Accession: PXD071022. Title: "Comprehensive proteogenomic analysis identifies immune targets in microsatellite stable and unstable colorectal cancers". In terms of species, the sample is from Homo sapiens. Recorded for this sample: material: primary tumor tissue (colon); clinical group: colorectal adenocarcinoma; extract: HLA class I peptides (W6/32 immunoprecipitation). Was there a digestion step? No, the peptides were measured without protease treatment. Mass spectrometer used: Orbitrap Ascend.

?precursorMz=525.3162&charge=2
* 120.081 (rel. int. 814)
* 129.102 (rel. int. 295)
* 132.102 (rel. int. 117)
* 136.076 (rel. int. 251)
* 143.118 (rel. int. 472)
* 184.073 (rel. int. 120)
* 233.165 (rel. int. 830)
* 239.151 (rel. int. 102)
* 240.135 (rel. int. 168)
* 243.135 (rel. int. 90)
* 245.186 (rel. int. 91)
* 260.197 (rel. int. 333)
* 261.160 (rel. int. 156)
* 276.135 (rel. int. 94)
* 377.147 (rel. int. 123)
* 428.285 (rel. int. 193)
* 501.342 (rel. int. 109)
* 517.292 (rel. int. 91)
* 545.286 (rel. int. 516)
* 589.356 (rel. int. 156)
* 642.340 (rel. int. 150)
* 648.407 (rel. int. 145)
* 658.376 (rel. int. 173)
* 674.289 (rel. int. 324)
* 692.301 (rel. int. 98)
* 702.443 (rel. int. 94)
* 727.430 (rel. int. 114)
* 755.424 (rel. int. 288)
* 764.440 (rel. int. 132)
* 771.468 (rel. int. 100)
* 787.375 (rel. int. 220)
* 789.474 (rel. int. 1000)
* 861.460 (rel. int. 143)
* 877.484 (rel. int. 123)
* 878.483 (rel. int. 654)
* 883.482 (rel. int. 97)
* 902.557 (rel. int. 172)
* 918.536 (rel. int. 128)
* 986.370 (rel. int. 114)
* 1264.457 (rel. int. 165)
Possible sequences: {"FISIKVTEL": "70%", "FLSIKVTEL": "30%"}
The I/L forms fit the peaks equally well.
Explained peaks, assuming the first:
233.165  a2
120.081  F immonium
428.285  internal SIKV
902.557  y8
589.356  y5
261.160  b2
918.536  b8
132.102  y1
771.468  b7-18
702.443  y6
243.135  y2-18